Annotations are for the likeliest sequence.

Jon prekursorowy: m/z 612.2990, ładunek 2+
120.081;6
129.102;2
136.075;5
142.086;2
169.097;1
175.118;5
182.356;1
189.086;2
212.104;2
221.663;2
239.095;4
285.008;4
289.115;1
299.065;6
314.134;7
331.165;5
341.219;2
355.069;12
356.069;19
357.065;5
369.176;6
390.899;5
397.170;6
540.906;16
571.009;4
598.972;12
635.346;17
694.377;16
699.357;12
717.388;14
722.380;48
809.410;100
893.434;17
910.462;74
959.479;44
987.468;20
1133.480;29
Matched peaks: 635.346 y5+, 722.380 y6+ +S, 809.410 y7+ +S, 910.462 y8+ +T, 142.086 b1+ +(+27.99)-L, 314.134 b3+ +GD, 987.468 b9+, 893.434 y8-NH3+, 397.170 b4-H2O+, 959.479 a9+, 189.086 TS internal, 120.081 imm F
Putative peptide: (+27.99)-LGDTSSLREAF
Probability correct: 90%
PTMs: formylation on the N-terminus; Formula: C52H82N14O20; Theoretical neutral mass: 1222.5830 Da; Precursor mass error: +0.4 ppm; Backbone bonds with an ion: 6 of 10; Residues whose order the peaks leave open: G2-D3, L7-E9, A10-F11

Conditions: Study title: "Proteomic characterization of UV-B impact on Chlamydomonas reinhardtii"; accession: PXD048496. Material from Chlamydomonas reinhardtii was analysed. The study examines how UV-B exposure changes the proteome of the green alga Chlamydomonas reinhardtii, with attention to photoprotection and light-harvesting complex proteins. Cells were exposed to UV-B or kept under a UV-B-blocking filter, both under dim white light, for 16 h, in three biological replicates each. Digestion enzyme: trypsin. Instrument for these spectra: Q Exactive HF.